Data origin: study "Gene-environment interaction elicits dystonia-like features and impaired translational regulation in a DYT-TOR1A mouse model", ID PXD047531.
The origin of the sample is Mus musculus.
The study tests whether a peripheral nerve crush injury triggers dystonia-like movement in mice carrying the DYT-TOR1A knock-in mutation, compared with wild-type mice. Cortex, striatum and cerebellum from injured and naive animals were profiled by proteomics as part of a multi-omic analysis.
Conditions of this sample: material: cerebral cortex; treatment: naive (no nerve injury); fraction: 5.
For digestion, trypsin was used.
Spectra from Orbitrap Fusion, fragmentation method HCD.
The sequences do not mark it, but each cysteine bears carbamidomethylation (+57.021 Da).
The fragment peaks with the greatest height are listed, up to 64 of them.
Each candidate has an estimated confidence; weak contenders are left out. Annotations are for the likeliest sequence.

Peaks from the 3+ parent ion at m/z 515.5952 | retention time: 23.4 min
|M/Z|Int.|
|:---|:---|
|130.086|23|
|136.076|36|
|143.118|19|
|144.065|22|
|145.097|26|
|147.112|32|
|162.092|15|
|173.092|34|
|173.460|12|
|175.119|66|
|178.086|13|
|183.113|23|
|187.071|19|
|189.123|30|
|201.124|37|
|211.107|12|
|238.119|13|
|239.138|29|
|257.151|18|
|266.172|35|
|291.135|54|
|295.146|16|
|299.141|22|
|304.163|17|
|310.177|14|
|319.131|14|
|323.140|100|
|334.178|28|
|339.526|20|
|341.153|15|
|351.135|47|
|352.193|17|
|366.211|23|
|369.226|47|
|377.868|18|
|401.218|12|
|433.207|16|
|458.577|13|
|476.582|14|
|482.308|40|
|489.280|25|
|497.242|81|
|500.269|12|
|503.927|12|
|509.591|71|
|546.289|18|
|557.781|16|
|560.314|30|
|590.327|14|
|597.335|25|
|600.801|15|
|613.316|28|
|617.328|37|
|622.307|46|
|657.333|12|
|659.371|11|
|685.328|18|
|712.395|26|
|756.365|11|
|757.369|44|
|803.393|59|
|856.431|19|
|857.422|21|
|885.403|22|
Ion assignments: -
Peptide: no confident match